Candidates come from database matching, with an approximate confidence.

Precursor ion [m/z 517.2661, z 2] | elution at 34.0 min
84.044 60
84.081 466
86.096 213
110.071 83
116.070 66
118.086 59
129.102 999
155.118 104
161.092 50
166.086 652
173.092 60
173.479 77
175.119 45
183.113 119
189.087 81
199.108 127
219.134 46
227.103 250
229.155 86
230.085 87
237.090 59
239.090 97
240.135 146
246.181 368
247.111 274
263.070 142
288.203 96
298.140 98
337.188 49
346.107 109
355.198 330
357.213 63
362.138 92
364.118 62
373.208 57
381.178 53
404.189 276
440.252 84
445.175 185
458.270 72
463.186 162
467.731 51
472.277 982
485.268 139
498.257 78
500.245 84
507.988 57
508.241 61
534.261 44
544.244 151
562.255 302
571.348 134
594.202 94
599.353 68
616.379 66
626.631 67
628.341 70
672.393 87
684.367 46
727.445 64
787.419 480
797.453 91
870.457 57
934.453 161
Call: VM[Oxidation]DTVPEKV
Posterior probability: 0.99
Formula: C44H76N10O16S
Error: +1.4 ppm
Bond coverage: 7 of 8
Residues the ladder does not order: P6-E7
Peak identities:
84.044  immonium E-H2O
84.081  immonium K-NH3
118.086  y1
183.113  b2-CH4SO
229.155  y2-NH3
246.181  y2
247.111  b2
298.140  b3-CH4SO
337.188  internal PEK-H2O
346.107  internal M[Oxidation]DT-H2O
355.198  internal PEK
357.213  y3-H2O
362.138  b3
364.118  internal M[Oxidation]DT
445.175  b4-H2O
463.186  b4
467.731  y8^2
472.277  y4
485.268  prec-CH4SO^2
498.257  b5-CH4SO
534.261  a5
544.244  b5-H2O
562.255  b5
571.348  y5
672.393  y6
787.419  y7
870.457  y8-CH4SO
934.453  y8

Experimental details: Organism(s): Homo sapiens. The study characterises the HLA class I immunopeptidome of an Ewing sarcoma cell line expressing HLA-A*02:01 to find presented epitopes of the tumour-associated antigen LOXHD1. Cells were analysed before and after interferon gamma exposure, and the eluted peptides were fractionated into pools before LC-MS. Protease: none. Spectra from Orbitrap Fusion, fragmentation method HCD.